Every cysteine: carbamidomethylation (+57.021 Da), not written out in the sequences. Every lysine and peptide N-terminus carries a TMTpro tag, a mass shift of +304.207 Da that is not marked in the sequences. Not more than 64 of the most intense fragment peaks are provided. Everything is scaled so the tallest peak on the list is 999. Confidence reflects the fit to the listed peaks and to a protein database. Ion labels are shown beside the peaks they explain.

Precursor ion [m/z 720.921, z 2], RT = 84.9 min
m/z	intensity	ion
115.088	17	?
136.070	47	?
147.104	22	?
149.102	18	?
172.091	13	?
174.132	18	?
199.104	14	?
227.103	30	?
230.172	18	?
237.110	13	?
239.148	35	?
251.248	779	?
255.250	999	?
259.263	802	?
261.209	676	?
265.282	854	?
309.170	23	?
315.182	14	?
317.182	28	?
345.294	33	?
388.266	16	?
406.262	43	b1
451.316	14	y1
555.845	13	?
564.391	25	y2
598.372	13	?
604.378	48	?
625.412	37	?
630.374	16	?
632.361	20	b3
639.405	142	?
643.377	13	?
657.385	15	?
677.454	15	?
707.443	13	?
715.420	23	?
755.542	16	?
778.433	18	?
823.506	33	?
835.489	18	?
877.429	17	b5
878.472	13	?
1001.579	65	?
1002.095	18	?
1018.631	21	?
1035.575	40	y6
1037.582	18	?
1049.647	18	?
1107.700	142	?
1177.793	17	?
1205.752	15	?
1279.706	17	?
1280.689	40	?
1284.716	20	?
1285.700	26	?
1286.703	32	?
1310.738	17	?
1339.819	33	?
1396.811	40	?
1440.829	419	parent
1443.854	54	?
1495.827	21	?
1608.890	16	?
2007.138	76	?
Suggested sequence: TPEMNIK - 0.90
Chemical formula: C51[13C]14H111N11[15N]4O18S
Calculated monoisotopic mass: 1439.8303 Da
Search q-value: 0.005
Precursor neutral mass: 1439.827 Da
Order not shown by the fragments: P2-E3, M4-N5

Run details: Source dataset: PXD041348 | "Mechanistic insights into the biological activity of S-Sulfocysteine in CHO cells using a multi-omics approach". Source species: Cricetulus griseus. Sample details: run type: fraction series; strain: CHO-K1 GS; material: cells; extract: tryptic peptides, high pH reversed-phase fraction; fraction: fraction 3. Enzyme: trypsin. Analysis was carried out on timsTOF Pro.